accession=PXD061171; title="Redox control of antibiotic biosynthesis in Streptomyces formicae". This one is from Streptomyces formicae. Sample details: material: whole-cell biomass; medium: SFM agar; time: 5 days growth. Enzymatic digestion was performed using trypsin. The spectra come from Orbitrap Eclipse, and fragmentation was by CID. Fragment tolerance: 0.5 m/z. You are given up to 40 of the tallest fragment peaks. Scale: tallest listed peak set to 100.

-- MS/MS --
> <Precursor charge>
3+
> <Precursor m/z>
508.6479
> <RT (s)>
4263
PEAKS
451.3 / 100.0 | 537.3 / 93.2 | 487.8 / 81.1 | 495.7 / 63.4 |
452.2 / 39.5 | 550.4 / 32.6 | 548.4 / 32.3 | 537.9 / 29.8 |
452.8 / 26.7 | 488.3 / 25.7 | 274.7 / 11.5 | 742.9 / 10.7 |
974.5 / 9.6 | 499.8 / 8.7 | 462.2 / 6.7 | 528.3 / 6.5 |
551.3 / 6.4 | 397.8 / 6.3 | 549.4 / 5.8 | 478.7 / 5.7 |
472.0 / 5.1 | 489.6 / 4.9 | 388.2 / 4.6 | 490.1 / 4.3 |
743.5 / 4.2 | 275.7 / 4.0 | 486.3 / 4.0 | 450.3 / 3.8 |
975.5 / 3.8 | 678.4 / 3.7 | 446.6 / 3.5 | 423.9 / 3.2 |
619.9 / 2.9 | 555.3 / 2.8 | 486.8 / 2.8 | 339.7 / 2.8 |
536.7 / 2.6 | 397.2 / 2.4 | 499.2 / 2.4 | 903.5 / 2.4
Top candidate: [TMTpro]-VLDVDGAVK[TMTpro]
Posterior probability: 99%
Other possibilities: none
Chemical formula: C56[13C]14H120N12[15N]4O20
Monoisotopic mass: 1522.9216 Da
Precursor mass error: +0.2 ppm
Precursor neutral mass: 1522.922 Da
Fragment annotation: 339.7 y4(2+), 397.2 y5(2+), 423.9 b5(2+), 451.3 y1, 452.8 b6(2+), 487.8 b7(2+), 528.3 b8-H2O(2+), 537.3 b8(2+), 550.4 y2, 551.3 y2 iso1, 678.4 y4, 903.5 b6, 974.5 b7, 975.5 b7 iso1